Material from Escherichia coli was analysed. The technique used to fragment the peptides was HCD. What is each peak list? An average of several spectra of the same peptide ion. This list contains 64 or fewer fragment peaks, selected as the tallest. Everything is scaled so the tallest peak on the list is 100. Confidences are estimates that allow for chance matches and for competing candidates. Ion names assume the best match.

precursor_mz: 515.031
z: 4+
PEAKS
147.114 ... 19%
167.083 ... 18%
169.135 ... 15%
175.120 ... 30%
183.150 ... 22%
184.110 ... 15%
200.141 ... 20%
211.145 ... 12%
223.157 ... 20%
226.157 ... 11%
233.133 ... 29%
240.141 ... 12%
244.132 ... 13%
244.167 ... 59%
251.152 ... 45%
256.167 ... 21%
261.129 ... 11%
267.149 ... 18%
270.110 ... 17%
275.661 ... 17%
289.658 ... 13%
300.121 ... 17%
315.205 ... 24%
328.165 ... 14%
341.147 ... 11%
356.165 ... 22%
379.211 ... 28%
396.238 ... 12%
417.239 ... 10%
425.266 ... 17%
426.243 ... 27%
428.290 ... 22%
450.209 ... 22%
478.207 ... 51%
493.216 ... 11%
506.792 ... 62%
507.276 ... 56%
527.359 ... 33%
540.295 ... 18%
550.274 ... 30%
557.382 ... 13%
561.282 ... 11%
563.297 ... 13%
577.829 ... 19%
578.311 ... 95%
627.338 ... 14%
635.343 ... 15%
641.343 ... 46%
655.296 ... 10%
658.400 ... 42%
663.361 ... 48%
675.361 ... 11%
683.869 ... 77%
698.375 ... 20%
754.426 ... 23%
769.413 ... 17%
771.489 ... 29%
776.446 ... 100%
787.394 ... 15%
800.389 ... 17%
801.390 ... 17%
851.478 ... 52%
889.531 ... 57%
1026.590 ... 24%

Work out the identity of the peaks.
  175.120 y1
  550.274 y4
  663.361 y5
  776.446 y6
  889.531 y7
  1026.590 y8
  577.829 y10^2
  635.343 y11^2
  683.869 y12^2
  251.152 b2
  379.211 b3
  507.276 b4
  578.311 b5
  289.658 b5^2
  641.343 b12^2
  754.426 b14^2
  675.361 y12-17^2
  561.282 b5-17
  223.157 a2
  183.150 internal-LP-28
  211.145 internal-LP
  270.110 internal-PDG
  328.165 internal-QQA
  341.147 internal-PDGA
  478.207 internal-PDGAH

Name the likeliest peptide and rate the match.
LHQQALPDGAHILINNFR (secure)

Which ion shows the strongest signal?
What appears at m/z 776.446 is y6, namely the last 6 residues (LINNFR), charge 1+.